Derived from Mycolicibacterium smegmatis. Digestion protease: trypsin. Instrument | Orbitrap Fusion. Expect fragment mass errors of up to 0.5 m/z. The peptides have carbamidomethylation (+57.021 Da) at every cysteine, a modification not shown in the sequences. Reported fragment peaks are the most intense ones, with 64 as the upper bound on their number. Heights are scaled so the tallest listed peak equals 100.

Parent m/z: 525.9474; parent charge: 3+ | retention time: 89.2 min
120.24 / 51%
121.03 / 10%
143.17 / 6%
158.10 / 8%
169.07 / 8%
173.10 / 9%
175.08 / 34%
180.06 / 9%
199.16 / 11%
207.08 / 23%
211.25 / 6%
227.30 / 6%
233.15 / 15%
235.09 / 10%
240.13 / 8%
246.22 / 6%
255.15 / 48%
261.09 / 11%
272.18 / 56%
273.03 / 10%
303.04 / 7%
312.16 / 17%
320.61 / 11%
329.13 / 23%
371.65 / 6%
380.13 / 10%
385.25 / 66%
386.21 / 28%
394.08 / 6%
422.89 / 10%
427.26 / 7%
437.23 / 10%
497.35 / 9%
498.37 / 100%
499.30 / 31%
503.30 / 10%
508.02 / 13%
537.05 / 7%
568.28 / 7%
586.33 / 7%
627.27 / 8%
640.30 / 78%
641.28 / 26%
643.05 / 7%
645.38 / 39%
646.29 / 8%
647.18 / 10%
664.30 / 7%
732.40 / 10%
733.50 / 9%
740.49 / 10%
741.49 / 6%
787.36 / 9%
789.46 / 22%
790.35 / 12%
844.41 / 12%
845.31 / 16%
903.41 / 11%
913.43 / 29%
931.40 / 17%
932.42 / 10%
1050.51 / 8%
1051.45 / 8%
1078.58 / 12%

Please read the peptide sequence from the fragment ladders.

The precursor has m/z 525.9474 and charge 3+, which gives a neutral mass of 1574.820 Da.

y series, read from the C-terminus, beginning at water plus a proton (19.018):
y1 175.08: +156.06 = R
y2 272.18: +97.10 = P
y3 385.25: +113.07 = L/I
y4 498.37: +113.12 = L/I
y5 645.38: +147.01 = F
y6 732.40: +87.02 = S
y7 789.46: +57.06 = G
The whole peptide (MH+) lies 786.37 above the last y ion, matching a gap that this step does not resolve

b fragments, read from the N-terminus, starting with one proton (1.007):
b2 173.10: +172.09 = maybe A + T, or D + G; order not shown
b3 329.13: +156.03 = R
b? 640.30: +311.17 = a gap that this step does not resolve
b? 787.36: +147.06 = F
b? 844.41: +57.05 = G
b? 931.40: +86.99 = S
b? 1078.58: +147.18 = F

What the steps support is <gap 172.09>R<gap 311.17>FGSFLLPR; they leave the rest open. Mass does not tell L from I, so L stands for either.

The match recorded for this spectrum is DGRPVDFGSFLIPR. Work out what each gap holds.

Gap 172.09 -> DG (172.048)
Gap 311.17 -> PVD (311.148)
Total: 1574.821 Da calculated, 1574.820 Da from the precursor.

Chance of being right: 0.99
Ion assignments: y4 498.37, b6 640.30, y3 385.25, y2 272.18, imm F 120.24, y2-NH3 255.15, y5 645.38, y1 175.08, y4 iso1 499.30, b9-H2O 913.43, b6 iso1 641.28, b3 329.13, y7 789.46, b3-NH3 312.16, b9 931.40, b10 1078.58, b8 844.41, y7 iso1 790.35, b6++ 320.61, y6 732.40, b9 iso1 932.42, b8++ 422.89, b7 787.36, b2 173.10, y1-NH3 158.10, y5 iso1 646.29, b7++ 394.08